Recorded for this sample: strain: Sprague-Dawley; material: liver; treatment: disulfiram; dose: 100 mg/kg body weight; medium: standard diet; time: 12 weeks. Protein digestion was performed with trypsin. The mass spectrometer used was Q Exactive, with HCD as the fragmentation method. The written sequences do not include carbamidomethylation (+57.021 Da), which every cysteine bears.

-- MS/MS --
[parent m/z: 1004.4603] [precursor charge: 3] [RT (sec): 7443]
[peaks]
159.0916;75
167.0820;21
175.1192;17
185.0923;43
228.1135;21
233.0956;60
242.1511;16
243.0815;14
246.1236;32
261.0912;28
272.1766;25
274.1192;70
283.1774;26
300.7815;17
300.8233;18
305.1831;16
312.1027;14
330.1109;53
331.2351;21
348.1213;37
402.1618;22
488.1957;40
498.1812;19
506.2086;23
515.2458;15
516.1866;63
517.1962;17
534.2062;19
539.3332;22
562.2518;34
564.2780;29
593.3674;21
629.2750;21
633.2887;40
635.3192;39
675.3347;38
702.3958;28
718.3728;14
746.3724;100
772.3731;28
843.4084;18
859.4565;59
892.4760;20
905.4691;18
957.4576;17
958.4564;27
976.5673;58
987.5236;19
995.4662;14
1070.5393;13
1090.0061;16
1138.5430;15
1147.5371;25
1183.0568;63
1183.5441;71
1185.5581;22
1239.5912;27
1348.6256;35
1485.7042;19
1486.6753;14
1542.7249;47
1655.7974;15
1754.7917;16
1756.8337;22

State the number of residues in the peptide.
Residue count: 27.

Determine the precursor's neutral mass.
Computed: 3010.359 Da. Method: (m/z − 1.00728) × 3.

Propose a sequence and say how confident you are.
* EMSWIADTYASTIGHYDINAHACVTGK 0.99

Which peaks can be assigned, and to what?
y3 (305.1831), y5 (564.2780), y6 (635.3192), y7 (772.3731), y8 (843.4084), y9 (957.4576), y10 (1070.5393), y11 (1185.5581), y12 (1348.6256), y13 (1485.7042), y14 (1542.7249), y15 (1655.7974), y16 (1756.8337), y20++ (1090.0061), y21++ (1147.5371), y22++ (1183.0568), y23++ (1239.5912), b2 (261.0912), b3 (348.1213), b4 (534.2062), y21-H2O++ (1138.5430), b2-H2O (243.0815), b3-H2O (330.1109), b4-H2O (516.1866), b5-H2O (629.2750), a2 (233.0956), a4 (506.2086), SW-CO internal (246.1236), SW internal (274.1192), imm W (159.0916)

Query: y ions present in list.
y3, y5, y6, y7, y8, y9, y10, y11, y12, y13, y14, y15, y16, y20, y21, y22 and y23.

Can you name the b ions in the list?
b2, b3 and b4.

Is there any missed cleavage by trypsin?
Zero missed sites.

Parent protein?
Glutamate dehydrogenase 1, mitochondrial (Glud1, P10860), residues 232 to 258.